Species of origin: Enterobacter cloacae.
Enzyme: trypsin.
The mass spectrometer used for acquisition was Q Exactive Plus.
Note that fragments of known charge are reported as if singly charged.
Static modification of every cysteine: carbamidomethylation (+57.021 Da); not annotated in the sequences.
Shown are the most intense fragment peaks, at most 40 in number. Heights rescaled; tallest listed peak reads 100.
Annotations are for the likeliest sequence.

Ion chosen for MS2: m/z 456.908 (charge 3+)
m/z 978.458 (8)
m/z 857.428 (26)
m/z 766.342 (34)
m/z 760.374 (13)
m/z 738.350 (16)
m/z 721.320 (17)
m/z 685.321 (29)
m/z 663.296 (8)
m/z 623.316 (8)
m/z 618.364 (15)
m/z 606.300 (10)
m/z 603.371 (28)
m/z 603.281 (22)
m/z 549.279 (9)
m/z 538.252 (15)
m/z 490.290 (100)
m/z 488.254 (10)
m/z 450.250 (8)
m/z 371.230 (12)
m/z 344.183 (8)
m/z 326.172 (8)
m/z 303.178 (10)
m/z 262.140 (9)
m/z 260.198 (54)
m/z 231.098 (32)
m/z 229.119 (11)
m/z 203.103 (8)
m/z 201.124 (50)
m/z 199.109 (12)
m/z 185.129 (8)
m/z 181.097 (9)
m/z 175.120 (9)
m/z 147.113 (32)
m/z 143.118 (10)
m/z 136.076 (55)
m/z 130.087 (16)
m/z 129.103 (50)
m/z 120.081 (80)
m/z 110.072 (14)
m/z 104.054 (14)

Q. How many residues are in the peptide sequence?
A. Peptide length = 11 residues.

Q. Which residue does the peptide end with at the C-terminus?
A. Lysine (K)

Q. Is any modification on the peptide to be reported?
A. Negative.

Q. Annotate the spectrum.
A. {"147.11": "y1+", "260.20": "y2+", "490.29": "y4+", "603.37": "y5+", "488.25": "b4+", "603.28": "b5+", "766.34": "b6+", "129.10": "y1-H2O+", "130.09": "y1-NH3+", "371.23": "y3-H2O+", "738.35": "a6+", "201.12": "LD-CO internal", "203.10": "TE-CO internal", "229.12": "LD internal", "231.10": "TE internal", "326.17": "ITE-H2O internal", "344.18": "ITE internal", "104.05": "imm. M", "136.08": "imm. Y"}

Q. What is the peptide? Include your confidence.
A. MKLDDYITELK - 99%